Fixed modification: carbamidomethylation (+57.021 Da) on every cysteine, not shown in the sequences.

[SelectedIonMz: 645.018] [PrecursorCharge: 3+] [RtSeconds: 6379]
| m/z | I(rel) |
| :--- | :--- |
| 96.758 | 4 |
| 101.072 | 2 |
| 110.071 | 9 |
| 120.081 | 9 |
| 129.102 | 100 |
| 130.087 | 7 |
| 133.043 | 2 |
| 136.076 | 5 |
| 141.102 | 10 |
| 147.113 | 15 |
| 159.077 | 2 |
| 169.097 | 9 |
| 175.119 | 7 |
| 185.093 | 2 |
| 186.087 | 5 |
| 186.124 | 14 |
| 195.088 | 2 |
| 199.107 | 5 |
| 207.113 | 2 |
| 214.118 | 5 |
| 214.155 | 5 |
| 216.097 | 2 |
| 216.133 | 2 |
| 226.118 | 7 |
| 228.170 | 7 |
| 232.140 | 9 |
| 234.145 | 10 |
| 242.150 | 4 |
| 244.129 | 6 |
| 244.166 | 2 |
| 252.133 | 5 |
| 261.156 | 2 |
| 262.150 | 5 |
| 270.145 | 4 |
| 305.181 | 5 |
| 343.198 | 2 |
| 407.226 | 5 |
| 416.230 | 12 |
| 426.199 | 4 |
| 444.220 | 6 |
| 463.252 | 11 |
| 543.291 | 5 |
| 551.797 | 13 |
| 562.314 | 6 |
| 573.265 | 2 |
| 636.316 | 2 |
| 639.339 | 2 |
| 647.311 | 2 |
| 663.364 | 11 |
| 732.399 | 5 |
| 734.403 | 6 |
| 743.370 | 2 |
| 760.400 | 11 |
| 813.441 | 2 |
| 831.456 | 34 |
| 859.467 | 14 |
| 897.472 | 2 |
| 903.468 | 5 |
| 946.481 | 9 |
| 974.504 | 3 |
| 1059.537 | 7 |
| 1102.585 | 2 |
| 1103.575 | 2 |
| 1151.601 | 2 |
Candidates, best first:
* KGEQFGIVKDPATVSAASK, 99%
Molecular formula: C85H141N23O28; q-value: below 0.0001; Precursor neutral mass: 1932.032 Da
Peak labels: Imm-Q = 101.072, Imm-F = 120.081, y1-H2O = 129.102, y1-NH3 = 130.087, y1 = 147.113, int. SA = 159.077, b2-NH3 = 169.097, b2 = 186.124, y2-H2O = 216.133, int. VK = 228.170, y2 = 234.145, int. KD = 244.129, int. PAT-H2O = 252.133, int. PAT = 270.145, y3 = 305.181, int. VKD = 343.198, y9-H2O++ = 407.226, y9++ = 416.230, b4-NH3 = 426.199, y5 = 463.252, b10++ = 551.797, y6 = 562.314, b5-NH3 = 573.265, prec-NH3+++ = 639.339, b6 = 647.311, y7 = 663.364, a7 = 732.399, y8 = 734.403, b7-NH3 = 743.370, b7 = 760.400, y9-H2O = 813.441, y9 = 831.456, b8 = 859.467, y10 = 946.481, b10 = 1102.585

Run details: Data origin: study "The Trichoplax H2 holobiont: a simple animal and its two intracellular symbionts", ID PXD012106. Sample organism: Trichoplax sp. H2. Recorded for this sample: material: whole animals. The digesting enzyme was trypsin. Acquisition: HCD on Q Exactive.